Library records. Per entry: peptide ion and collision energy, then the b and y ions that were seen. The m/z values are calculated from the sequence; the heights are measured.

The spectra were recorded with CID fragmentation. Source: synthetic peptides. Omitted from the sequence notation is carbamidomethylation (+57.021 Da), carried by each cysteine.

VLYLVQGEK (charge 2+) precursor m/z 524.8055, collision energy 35
213.160 (0.21) (b2)
333.177 (0.11) (y3)
376.223 (0.11) (b3)
418.729 (0.15) (y7 2+)
461.235 (0.13) (y4)
475.271 (0.03) (y8 2+)
489.307 (0.10) (b4)
560.304 (0.20) (y5)
588.376 (0.06) (b5)
673.388 (0.18) (y6)
716.434 (0.08) (b6)
836.451 (1.00) (y7)
902.498 (0.07) (b8)
949.535 (0.02) (y8)

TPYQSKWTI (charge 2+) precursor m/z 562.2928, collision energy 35
199.108 (0.07) (b2)
233.150 (0.20) (y2)
353.182 (0.10) (b6 2+)
362.171 (0.10) (b3)
381.711 (0.15) (y6 2+)
419.229 (0.09) (y3)
446.222 (0.17) (b7 2+)
463.243 (0.46) (y7 2+)
490.230 (0.15) (b4)
496.745 (1.00) (b8 2+)
511.769 (0.47) (y8 2+)
547.324 (0.14) (y4)
577.262 (0.08) (b5)
634.356 (0.36) (y5)
705.357 (0.21) (b6)
762.414 (0.20) (y6)
891.436 (0.24) (b7)
925.478 (0.23) (y7)
992.484 (0.20) (b8)

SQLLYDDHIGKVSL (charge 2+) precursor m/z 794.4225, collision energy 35
318.202 (0.02) (y3)
329.182 (0.22) (b3)
442.266 (0.10) (b4)
446.297 (0.03) (y4)
492.261 (0.01) (y9 2+)
503.319 (0.15) (y5)
543.267 (0.01) (b9 2+)
571.777 (0.02) (b10 2+)
573.793 (0.02) (y10 2+)
605.329 (0.08) (b5)
616.403 (0.08) (y6)
630.335 (0.05) (y11 2+)
635.825 (0.24) (b11 2+)
685.359 (1.00) (b12 2+)
686.877 (0.24) (y12 2+)
720.356 (0.23) (b6)
728.875 (0.64) (b13 2+)
750.906 (0.09) (y13 2+)
753.462 (0.13) (y7)
835.383 (0.02) (b7)
868.489 (0.13) (y8)
972.442 (0.09) (b8)
983.516 (0.15) (y9)
1085.526 (0.24) (b9)
1142.548 (0.07) (b10)
1146.579 (0.30) (y10)
1259.663 (0.14) (y11)
1270.643 (0.08) (b11)
1369.711 (0.01) (b12)
1372.747 (0.06) (y12)

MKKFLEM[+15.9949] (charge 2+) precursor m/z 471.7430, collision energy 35
166.053 (0.43) (y1)
260.143 (0.20) (b2)
295.096 (0.08) (y2)
388.238 (0.11) (b3)
389.220 (0.15) (b6 2+)
406.223 (0.28) (y6 2+)
408.180 (0.15) (y3)
535.306 (0.08) (b4)
555.248 (0.13) (y4)
648.390 (0.18) (b5)
683.343 (1.00) (y5)
777.433 (0.57) (b6)
811.438 (0.31) (y6)

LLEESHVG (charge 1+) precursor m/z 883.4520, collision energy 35
312.167 (0.02) (y3)
399.199 (0.02) (y4)
528.241 (0.02) (y5)
657.284 (0.03) (y6)
709.352 (0.22) (b6)
770.368 (0.03) (y7)
808.420 (1.00) (b7)

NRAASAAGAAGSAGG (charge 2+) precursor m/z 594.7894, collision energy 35
204.098 (0.06) (y3)
271.151 (0.03) (b2)
291.130 (0.07) (y4)
342.188 (0.03) (b3)
348.151 (0.24) (y5)
385.699 (0.03) (b9 2+)
413.226 (0.06) (b4)
419.188 (0.41) (y6)
421.217 (0.09) (b10 2+)
449.728 (0.10) (b11 2+)
490.226 (0.11) (y7)
493.244 (0.52) (b12 2+)
500.258 (0.41) (b5)
528.763 (1.00) (b13 2+)
537.768 (0.04) (y14 2+)
547.247 (0.59) (y8)
557.273 (0.83) (b14 2+)
571.295 (0.51) (b6)
618.284 (0.38) (y9)
642.332 (0.65) (b7)
689.321 (0.45) (y10)
699.353 (0.17) (b8)
770.390 (0.73) (b9)
776.353 (0.01) (y11)
841.427 (0.72) (b10)
898.449 (0.25) (b11)
985.481 (0.28) (b12)
1056.518 (0.02) (b13)